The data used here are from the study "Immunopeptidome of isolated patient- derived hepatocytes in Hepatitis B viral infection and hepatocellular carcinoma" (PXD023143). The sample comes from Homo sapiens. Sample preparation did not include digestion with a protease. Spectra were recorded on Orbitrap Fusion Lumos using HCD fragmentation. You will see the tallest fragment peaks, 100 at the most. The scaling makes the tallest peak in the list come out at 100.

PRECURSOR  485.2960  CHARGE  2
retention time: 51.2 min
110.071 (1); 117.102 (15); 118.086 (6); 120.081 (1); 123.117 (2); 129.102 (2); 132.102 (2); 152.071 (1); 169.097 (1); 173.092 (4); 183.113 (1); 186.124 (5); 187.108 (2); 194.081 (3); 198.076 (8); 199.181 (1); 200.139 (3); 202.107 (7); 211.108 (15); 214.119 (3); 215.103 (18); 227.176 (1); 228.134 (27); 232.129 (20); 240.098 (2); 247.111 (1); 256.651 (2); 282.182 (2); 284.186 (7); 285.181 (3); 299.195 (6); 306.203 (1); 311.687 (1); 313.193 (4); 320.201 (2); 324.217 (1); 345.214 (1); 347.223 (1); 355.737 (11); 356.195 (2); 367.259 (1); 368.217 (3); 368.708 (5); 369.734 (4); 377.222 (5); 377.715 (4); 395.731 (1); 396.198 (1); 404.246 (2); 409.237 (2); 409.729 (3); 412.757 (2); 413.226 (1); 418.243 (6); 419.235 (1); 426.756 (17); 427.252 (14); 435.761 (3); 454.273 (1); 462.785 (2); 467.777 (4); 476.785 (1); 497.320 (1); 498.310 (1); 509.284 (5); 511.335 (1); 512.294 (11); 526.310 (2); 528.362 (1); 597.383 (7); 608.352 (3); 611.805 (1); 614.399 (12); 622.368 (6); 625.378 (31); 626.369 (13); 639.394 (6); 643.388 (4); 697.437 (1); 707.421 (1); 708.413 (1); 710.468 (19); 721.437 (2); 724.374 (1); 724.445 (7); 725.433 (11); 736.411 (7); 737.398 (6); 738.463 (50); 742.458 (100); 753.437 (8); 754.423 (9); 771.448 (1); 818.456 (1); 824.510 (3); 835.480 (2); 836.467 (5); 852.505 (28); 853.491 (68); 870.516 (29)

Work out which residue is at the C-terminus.
Valine, i.e. V.

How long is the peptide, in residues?
The peptide is 8 residues long.

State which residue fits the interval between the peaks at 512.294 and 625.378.
The step is 113.084; leucine or isoleucine (L/I) has residue mass 113.084 and matches it.

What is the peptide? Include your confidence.
- VQQRLLNV (confident)

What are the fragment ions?
y1 (118.086), y2 (232.129), y3 (345.214), y5 (614.399), y6 (742.458), y7 (870.516), y7(2+) (435.761), b2 (228.134), b3 (356.195), b4 (512.294), b4(2+) (256.651), b5 (625.378), b5(2+) (313.193), b6 (738.463), b6(2+) (369.734), b7 (852.505), b7(2+) (426.756), y2-18 (214.119), y2-17 (215.103), y6-17 (725.433), y7-17 (853.491), y7-17(2+) (427.252), b2-17 (211.108), b5-17 (608.352), b6-17 (721.437), b7-17 (835.480), b7-17(2+) (418.243), a2 (200.139), a5 (597.383), a6 (710.468), a7 (824.510), precursor-17(2+) (476.785), internal LL-28 (199.181), internal LL (227.176), internal QQR (413.226), internal RLLN (497.320), internal QRLL (511.335), internal QQRL (526.310)

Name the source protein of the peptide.
Brefeldin A-inhibited guanine nucleotide-exchange protein 1 (ARFGEF1, Q9Y6D6), residues 1750 to 1757.